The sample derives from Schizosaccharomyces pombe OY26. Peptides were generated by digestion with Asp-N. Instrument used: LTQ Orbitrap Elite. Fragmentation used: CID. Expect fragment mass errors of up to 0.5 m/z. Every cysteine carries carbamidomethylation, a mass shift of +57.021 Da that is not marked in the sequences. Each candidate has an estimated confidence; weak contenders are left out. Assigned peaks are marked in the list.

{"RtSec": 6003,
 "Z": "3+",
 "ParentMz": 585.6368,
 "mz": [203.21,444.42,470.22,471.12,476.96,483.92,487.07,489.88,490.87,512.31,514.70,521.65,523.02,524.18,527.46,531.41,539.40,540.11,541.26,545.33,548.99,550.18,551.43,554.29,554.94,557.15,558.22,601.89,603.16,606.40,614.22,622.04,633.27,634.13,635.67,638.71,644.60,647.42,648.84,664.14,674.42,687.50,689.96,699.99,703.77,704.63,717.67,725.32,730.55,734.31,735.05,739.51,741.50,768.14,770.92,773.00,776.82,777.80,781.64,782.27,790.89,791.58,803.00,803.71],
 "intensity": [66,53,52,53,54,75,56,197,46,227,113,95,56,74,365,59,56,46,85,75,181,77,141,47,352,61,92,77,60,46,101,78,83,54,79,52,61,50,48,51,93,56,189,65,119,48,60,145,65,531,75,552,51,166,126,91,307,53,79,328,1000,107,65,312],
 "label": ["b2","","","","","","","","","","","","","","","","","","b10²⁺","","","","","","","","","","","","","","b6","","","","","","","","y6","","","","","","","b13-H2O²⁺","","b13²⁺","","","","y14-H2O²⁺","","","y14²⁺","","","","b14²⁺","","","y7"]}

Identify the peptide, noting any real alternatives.
TTPSFVAFTETERLVG, confident, 99%

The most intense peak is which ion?
The identity of the m/z 790.89 peak is b14²⁺: the first 14 residues (TTPSFVAFTETERL), charge 2+.

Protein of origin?
Ribosome-associated molecular chaperone sks2 (sks2, Q10284), residues 39 to 54.

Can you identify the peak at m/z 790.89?
m/z 790.89 is assigned as b14²⁺, that is, the first 14 residues (TTPSFVAFTETERL), charge 2+.